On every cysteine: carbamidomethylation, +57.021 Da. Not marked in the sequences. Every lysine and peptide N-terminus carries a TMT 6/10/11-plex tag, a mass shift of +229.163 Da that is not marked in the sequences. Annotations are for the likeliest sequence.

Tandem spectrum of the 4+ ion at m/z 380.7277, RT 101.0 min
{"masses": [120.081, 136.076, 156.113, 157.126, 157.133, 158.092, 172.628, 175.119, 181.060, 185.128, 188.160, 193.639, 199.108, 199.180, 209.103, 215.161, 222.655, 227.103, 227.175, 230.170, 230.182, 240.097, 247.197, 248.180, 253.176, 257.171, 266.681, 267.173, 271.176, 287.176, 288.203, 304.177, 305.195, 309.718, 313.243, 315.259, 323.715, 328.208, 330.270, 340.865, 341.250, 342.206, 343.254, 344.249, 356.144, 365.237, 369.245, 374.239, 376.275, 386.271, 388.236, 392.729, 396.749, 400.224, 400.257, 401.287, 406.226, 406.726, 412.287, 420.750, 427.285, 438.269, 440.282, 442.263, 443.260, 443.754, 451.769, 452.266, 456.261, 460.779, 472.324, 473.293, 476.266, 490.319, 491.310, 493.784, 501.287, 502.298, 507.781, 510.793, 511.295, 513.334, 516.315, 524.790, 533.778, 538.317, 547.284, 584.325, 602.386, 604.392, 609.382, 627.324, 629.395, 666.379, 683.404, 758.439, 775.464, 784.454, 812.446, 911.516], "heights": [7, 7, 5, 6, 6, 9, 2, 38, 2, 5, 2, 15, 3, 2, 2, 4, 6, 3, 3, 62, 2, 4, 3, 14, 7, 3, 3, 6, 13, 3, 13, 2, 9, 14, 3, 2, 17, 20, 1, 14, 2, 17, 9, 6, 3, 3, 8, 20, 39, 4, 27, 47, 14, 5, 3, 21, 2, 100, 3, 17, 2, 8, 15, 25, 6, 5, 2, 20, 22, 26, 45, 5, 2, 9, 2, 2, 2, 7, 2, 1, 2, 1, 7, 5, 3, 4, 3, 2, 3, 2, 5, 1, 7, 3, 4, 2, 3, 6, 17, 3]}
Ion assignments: 158.092 y1-NH3, 175.119 y1, 193.639 b1²⁺, 230.170 intact tag, 271.176 y2-NH3, 288.203 y2, 305.195 y5²⁺, 342.206 b4²⁺, 356.144 int. PEE, 386.271 b1, 401.287 y3, 406.726 b5²⁺, 440.282 b2-NH3, 456.261 b6²⁺, 472.324 y4, 524.790 b7²⁺, 609.382 y5, 666.379 b4-NH3, 683.404 b4, 784.454 a5, 812.446 b5, 911.516 b6
Candidates, best first: {"RAPEEVHALLR": "99%"}
Modifications: only the fixed ones
Share of listed intensity explained: 44%
Cleavages seen: 8 of 10
From protein: Protein C-mannosyl-transferase DPY19L3 (DPY19L3, Q6ZPD9)
Organism: Homo sapiens
Order not fixed by the main ion series: A2-E4

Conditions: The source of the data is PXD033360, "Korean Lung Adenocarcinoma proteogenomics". Sample: Homo sapiens. The digest was prepared with trypsin. Fragmentation by HCD; spectra measured on Q Exactive.